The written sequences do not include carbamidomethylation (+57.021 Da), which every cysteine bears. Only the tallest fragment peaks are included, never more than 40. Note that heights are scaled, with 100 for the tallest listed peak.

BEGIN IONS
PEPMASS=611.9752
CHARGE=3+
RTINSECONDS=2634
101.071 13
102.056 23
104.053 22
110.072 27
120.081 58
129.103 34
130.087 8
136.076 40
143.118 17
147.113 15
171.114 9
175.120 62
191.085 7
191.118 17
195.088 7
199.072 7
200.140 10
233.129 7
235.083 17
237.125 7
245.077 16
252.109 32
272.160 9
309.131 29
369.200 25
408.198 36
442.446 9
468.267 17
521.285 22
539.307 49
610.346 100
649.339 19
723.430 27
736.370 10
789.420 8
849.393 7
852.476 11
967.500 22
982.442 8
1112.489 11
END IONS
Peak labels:
y1 +R: 175.120
y3 +GH: 369.200
y4 +V: 468.267
y5 +A: 539.307
y6 +A: 610.346
y7 +I: 723.430
y8 +E: 852.476
y9 +D: 967.500
b2 +NH: 252.109
b3 +G: 309.131
b4 +V: 408.198
b5 +I: 521.285
b6 +Q: 649.339
b7 +S: 736.370
b9 +MD: 982.442
b2-NH3: 235.083
b8-H2O: 849.393
int. AV-CO: 143.118
int. AV: 171.114
int. HG: 195.088
int. DE: 245.077
imm(Q): 101.071
imm(E): 102.056
imm(M): 104.053
imm(H): 110.072
Suggested sequence: NHGVIQSMDEIAAVGHR (0.99)
PTMs: none; Chemical formula: C76H124N26O25S; Matched intensity: 72%

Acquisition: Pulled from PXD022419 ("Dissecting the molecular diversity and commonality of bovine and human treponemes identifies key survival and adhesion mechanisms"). Comparative genomics of bovine digital dermatitis treponemes, human treponemes and a bovine gastrointestinal treponeme, supported by shotgun proteomics of the sequenced strains grown in routine culture. Proteomes were used to confirm expression of genes unique to bovine strains, such as the phosphate utilisation cluster and the mannuronic acid sugar pathway. Sample conditions: material: cell pellet. Digestion of the proteins employed trypsin. The experiment used Q Exactive as its mass spectrometer.